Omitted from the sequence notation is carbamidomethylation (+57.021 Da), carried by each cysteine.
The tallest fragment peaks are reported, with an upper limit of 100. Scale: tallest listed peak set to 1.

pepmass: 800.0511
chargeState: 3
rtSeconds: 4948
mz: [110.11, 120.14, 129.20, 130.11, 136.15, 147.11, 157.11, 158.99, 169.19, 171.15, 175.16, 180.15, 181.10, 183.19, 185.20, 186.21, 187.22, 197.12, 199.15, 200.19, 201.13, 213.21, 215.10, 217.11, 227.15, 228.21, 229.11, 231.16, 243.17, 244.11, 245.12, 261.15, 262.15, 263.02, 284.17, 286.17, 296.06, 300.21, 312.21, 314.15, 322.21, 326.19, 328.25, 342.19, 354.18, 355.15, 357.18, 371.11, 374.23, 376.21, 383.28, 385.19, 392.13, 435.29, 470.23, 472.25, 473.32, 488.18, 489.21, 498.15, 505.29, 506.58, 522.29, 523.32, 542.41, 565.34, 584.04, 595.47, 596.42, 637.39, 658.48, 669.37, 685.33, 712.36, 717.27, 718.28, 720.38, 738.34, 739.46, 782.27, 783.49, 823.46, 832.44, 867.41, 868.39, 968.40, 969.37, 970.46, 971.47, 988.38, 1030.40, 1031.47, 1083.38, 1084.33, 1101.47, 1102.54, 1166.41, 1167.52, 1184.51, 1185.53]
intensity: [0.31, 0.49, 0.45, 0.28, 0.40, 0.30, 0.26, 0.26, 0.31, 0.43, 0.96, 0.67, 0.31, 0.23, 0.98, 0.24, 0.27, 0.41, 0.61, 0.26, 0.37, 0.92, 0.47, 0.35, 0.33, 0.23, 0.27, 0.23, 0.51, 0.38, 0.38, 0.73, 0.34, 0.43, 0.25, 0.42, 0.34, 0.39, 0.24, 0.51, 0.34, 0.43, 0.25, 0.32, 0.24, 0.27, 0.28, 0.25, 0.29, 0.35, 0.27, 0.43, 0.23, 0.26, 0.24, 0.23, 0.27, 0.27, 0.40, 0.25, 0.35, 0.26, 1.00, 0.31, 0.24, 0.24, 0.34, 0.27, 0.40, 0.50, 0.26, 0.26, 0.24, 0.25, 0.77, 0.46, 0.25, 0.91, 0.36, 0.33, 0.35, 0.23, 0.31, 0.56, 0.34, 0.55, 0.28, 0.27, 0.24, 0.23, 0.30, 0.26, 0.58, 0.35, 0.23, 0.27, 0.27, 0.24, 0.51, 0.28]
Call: VIIM(ox)DEPTDALTDTETDSLFR
Posterior probability: 0.99
PTMs: oxidation on M4
Calculated mass: 2397.1257 Da
Precursor mass error: +2.4 ppm
Matched intensity: 38%
Bonds covered: 16 of 20
Order not fixed by the main ion series: V1-I2, D5-E6, P7-D9
Marked peaks: 120.14 is imm. F; 157.11 is y1-H2O+; 175.16 is y1+; 185.20 is a2+; 213.21 is b2+; 322.21 is y2+; 326.19 is b3+; 435.29 is y3+; 473.32 is b4+; 522.29 is y4+; 523.32 is y4+ isotope; 542.41 is y9++ or b10-H2O++; 637.39 is y5+; 658.48 is b12++; 685.33 is y12++; 717.27 is b6+; 718.28 is b6+ isotope; 720.38 is y6-H2O+; 738.34 is y6+; 739.46 is y6+ isotope; 867.41 is y7+; 868.39 is y7+ isotope; 968.40 is y8+; 969.37 is y8+ isotope; 1030.40 is b9+; 1083.38 is y9+; 1084.33 is y9+ isotope; 1101.47 is b10+; 1184.51 is y10+; 1185.53 is y10+ isotope

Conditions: The sample was taken from Salmonella phage SPN3US. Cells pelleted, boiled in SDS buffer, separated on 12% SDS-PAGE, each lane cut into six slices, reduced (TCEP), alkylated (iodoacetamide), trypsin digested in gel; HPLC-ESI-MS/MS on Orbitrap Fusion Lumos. The sample: material: cells; medium: M9CA medium with glucose. Peptides were generated by digestion with trypsin. Which instrument? Orbitrap Fusion Lumos. Fragments were measured at unit resolution, so match them within 0.5 m/z.